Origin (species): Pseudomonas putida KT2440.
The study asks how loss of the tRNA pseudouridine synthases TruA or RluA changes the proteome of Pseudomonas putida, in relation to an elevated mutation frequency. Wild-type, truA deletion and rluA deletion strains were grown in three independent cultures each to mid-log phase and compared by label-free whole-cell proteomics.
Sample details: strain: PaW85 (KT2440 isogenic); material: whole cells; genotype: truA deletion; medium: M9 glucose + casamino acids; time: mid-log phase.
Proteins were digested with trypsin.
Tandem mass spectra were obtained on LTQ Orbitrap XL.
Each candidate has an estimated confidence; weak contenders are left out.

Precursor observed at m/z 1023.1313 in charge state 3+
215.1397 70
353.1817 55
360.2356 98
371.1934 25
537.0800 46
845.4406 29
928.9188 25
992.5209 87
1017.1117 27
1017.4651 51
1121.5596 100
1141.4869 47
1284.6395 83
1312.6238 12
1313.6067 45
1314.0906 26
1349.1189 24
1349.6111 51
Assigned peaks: 360.2356 = y3 | 845.4406 = y7 | 992.5209 = y8 | 1121.5596 = y9 | 1284.6395 = y10 | 1141.4869 = y19^2 | 1313.6067 = y22^2 | 1349.1189 = y23^2 | 371.1934 = b3 | 353.1817 = b3-H2O | 215.1397 = a2 | 1017.1117 = parent-H2O^3 | 1017.4651 = parent-NH3^3 | 1349.6111 = y23^2 13C
Proposed sequence: EIQATDKPSYDEDSGFYEFEQLDGKR
Match probability: 90%
Alternatives: none
Modified residues: none
Chemical formula: C134H195N33O50
Monoisotopic mass: 3066.3731 Da
Precursor mass error: -0.3 ppm
Cleavages seen: 8 of 25
Organism: Pseudomonas putida
Precursor neutral mass: 3066.372 Da